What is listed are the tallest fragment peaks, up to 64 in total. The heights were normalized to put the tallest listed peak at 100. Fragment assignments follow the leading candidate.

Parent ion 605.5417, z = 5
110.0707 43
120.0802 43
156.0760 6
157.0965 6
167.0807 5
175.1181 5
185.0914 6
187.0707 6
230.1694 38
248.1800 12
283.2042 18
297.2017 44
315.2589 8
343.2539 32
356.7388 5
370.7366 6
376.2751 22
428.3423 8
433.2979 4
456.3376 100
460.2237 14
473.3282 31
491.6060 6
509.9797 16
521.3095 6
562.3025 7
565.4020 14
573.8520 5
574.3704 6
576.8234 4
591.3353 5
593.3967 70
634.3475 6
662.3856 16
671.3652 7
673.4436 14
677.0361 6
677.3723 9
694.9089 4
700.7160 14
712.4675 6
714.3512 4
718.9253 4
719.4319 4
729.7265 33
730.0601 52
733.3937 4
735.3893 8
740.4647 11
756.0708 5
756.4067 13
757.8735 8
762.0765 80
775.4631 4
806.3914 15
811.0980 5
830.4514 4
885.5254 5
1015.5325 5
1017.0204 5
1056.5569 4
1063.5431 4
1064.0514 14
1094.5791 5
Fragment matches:
| m/z | ion |
|---|---|
| 110.0707 | Imm-H |
| 120.0802 | Imm-F |
| 157.0965 | internal PS-CO |
| 167.0807 | internal PS-H2O |
| 185.0914 | internal PS |
| 230.1694 | intact tag |
| 297.2017 | b3++ |
| 315.2589 | a1 |
| 343.2539 | b1 |
| 370.7366 | b4++ |
| 376.2751 | y1 |
| 428.3423 | a2 |
| 456.3376 | b2 |
| 473.3282 | y2 |
| 509.9797 | y9+++ |
| 565.4020 | a3 |
| 574.3704 | y3 |
| 591.3353 | y11+++ |
| 593.3967 | b3 |
| 634.3475 | y12+++ |
| 673.4436 | y4 |
| 677.0361 | y13+++ |
| 677.3723 | y13+++ iso1 |
| 700.7160 | y14+++ |
| 712.4675 | a4 |
| 729.7265 | y15+++ |
| 730.0601 | y15+++ iso1 |
| 740.4647 | b4 |
| 762.0765 | y16+++ |
| 811.0980 | y17+++ |
| 885.5254 | y6 |
Sequences that fit:
1. [TMT6plex]-LLHFPSAQEEDK[TMT6plex]ERPDVTPK[TMT6plex] [99%]
Elemental formula: C127[13C]12H222N31[15N]3O40
Theoretical neutral mass: 3022.6696 Da
Error: +0.8 ppm
Matched intensity: 76%
Bond coverage: 15 of 19
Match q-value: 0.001
Neutral mass: 3022.672 Da

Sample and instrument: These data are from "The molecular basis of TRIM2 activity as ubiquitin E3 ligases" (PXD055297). Species listed for the study: Homo sapiens and Mus musculus. Sample conditions: method: TMT isobaric labelling, high pH reversed-phase fractionation, nanoLC-MS/MS DDA; fraction: fraction 3. The peptides come from proteins digested with trypsin. Fragmented by HCD.